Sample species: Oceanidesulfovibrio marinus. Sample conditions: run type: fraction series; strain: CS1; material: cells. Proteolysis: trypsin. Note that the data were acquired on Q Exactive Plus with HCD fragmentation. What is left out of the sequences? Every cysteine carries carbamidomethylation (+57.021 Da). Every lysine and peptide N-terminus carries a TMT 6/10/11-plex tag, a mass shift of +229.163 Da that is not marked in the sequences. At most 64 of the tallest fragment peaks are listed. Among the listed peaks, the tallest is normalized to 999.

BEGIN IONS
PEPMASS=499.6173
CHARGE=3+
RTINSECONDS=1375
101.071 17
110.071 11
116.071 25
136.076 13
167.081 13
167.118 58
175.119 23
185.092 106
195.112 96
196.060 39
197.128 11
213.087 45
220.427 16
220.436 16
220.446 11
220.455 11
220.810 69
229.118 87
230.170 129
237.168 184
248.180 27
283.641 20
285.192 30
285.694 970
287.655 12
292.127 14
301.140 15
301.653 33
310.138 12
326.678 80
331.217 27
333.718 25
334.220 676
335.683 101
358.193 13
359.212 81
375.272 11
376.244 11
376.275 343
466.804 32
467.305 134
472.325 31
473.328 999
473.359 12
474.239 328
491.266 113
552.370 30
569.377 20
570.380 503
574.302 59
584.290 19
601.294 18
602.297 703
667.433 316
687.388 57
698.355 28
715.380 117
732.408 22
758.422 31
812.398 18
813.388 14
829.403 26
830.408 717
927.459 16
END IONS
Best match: EDQIDPPPK
Estimated probability: 99%
Alternatives: -
Modified residues: only the fixed ones | Elemental formula: C61[13C]8H111N13[15N]2O21 | Precursor error: +0.8 ppm | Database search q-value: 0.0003 | Order taken from the database: none
Peaks accounted for: immonium Q (101.07); internal-PP-CO (167.12); internal-DP-CO (185.09); internal-PP (195.11); internal-DP (213.09); internal-ID (229.12); intact tag (230.17); y2(2+) (237.17); y3(2+) (285.69); internal-DPP (310.14); a1 (331.22); y4(2+) (334.22); b1 (359.21); y1 (376.28); y2 (473.33); b2 (474.24); y3-H2O (552.37); y3 (570.38); a3 (574.30); b3-H2O (584.29); b3 (602.30); y4 (667.43); a4 (687.39); b4-NH3 (698.36); b4 (715.38); b5-H2O (812.40); b5-NH3 (813.39); b5 (830.41); b6 (927.46)